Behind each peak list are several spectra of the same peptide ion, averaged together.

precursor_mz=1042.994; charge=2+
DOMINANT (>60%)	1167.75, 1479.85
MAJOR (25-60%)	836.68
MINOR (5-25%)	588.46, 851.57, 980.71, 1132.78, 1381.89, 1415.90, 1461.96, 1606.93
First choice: SAVGYQPTLSTEM[Oxidation]GTLQ[Deamidated]ER - toss-up, 55%; something else - toss-up, 45%
Fragment annotation: 588.46 b6-H2O; 851.57 y7; 980.71 y8; 1381.89 b13; 1461.96 y13-H2O; 1479.85 y13

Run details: Sample source (organism): Arabidopsis thaliana. Fragmentation: CID. Expect fragment mass errors of up to 0.5 m/z.